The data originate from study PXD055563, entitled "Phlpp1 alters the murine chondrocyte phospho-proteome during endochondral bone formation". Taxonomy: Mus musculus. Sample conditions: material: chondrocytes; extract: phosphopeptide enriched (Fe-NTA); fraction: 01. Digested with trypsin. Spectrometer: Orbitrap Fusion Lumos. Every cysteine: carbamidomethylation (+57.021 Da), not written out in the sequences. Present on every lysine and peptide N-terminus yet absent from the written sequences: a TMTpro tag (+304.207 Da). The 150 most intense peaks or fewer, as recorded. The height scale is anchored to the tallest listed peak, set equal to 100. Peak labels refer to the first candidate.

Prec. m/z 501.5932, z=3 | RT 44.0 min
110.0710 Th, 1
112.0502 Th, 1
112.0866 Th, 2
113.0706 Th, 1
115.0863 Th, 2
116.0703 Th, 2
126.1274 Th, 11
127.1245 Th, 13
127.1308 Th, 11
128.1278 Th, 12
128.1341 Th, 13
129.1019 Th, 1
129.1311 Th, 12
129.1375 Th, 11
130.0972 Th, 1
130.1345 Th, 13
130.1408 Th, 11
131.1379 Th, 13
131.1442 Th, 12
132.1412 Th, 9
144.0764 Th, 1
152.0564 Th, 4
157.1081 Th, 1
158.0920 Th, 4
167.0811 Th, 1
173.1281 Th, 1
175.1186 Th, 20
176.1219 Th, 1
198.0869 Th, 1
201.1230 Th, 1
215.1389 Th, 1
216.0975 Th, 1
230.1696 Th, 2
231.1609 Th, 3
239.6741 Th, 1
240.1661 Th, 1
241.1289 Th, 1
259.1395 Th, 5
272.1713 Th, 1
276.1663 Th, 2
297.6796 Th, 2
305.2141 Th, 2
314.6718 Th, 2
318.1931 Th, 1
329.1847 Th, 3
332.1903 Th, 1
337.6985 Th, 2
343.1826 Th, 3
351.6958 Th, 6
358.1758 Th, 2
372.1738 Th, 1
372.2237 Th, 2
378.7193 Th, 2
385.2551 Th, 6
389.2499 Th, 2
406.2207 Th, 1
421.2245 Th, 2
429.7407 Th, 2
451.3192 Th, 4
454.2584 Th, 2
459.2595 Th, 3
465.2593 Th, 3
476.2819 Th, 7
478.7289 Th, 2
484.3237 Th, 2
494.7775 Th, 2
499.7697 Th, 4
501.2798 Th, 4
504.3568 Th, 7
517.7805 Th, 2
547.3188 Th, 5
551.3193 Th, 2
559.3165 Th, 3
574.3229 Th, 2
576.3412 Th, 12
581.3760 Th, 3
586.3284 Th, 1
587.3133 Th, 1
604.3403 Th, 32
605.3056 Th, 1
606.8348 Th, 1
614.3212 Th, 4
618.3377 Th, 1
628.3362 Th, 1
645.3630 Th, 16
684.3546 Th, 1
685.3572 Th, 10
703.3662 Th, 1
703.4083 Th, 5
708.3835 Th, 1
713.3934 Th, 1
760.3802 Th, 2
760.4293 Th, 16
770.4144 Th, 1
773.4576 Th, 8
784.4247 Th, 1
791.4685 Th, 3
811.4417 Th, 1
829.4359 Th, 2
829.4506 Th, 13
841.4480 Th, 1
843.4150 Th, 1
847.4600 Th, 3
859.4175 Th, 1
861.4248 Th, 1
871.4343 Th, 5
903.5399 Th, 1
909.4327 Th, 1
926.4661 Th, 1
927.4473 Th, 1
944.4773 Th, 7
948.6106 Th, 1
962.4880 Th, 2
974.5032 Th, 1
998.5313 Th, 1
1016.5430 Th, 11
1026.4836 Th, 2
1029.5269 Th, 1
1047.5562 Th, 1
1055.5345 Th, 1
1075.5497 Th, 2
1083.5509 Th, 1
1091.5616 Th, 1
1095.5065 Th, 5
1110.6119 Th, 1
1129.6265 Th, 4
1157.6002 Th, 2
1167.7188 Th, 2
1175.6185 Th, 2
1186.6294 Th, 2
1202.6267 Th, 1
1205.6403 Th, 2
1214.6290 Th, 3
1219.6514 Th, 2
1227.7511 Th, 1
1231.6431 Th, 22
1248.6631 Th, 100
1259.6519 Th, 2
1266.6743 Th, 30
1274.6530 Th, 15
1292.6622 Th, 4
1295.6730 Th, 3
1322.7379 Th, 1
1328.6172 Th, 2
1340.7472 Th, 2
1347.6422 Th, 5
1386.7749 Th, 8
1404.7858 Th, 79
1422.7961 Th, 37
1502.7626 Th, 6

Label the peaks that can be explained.
- y1, 175.1186
- y2, 276.1663
- y3, 389.2499
- y4, 476.2819
- y5, 547.3188
- y6, 604.3403
- y7, 703.4083
- y8, 760.4293
- b1++, 231.1609
- b2, 576.3412
- b3++, 372.1738
- b6++, 478.7289
- y1-H2O, 157.1081
- y1-NH3, 158.0920
- y2-NH3, 259.1395
- y3-NH3, 372.2237
- y4-NH3, 459.2595
- y6-H2O, 586.3284
- y6-NH3, 587.3133
- y9-H3PO4, 829.4506
- y10-H3PO4, 944.4773
- b2-NH3, 559.3165
- b3-H3PO4, 645.3630
- b4-H3PO4++, 351.6958
- b6-H3PO4++, 429.7407
- b7-H3PO4++, 465.2593
- b8-H3PO4, 1016.5430
- b9-H3PO4, 1129.6265
- b9-H2O++, 605.3056
- p, 1502.7626
- internal GAS-H2O, 198.0869
- internal GAS, 216.0975
- imm R-NH3, 112.0866
- intact tag, 305.2141
- tag reporter, 126.1274
- tag reporter, 127.1245
- tag reporter, 127.1308
- tag reporter, 128.1278
- tag reporter, 128.1341
- tag reporter, 129.1311
- tag reporter, 129.1375
- tag reporter, 130.1345
- tag reporter, 130.1408
- tag reporter, 131.1379
- tag reporter, 131.1442
- tag reporter, 132.1412
- y1 isotope, 176.1219

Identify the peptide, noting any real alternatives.
RDS[+79.9663]GVGASLTR
Reliability: 0.99